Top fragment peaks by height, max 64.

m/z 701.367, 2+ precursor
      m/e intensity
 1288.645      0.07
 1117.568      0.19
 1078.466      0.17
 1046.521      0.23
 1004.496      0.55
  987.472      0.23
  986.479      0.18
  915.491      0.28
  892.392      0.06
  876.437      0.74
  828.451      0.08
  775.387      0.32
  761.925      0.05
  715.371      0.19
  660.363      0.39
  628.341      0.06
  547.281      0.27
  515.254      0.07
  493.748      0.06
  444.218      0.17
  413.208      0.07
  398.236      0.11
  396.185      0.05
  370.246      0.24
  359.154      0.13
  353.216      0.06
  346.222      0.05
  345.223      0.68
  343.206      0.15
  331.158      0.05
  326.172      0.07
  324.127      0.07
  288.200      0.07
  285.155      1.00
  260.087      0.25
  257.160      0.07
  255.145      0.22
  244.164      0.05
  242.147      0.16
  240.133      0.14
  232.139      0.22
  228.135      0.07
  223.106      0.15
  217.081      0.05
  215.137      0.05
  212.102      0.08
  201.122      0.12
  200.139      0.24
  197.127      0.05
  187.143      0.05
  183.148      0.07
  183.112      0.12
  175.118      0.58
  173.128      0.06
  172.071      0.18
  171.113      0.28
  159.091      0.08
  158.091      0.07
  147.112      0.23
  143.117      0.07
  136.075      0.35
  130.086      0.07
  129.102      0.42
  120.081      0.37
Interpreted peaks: a2 at 143.117, y1-NH3 at 158.091, b2 at 171.113, GN internal at 172.071, LS-CO internal at 173.128, y1 at 175.118, LS-H2O internal at 183.112, NL-CO internal at 200.139, LS internal at 201.122, TD internal at 217.081, NL internal at 228.135, LQ internal at 242.147, a3 at 257.160, SDG internal at 260.087, b3 at 285.155, y2 at 288.200, y3 at 345.223, a4 at 370.246, b4 at 398.236, y9-H2O++ at 493.748, y5 at 547.281, y6 at 660.363, y7 at 775.387, y8 at 876.437, y9-H2O at 986.479, y9-NH3 at 987.472, y9 at 1004.496, y10 at 1117.568, y12 at 1288.645
Assignment: IGNLQTDLSDGLR - 99%
Modifications: none
Formula: C58H100N18O22
Matched intensity: 61%
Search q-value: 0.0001
From protein: Filamin-B (Flnb, Q80X90)
Protein positions: 37-49
Organism: Mus musculus
Precursor neutral mass: 1400.719 Da
Stretches of unproven order: S9-D10

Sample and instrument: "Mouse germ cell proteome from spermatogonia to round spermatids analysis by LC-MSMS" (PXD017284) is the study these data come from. Sample source (organism): Mus musculus. Conditions of this sample: material: male germ cells; fraction: fraction 2. Proteins were proteolysed with trypsin. Setup: Q Exactive HF, HCD.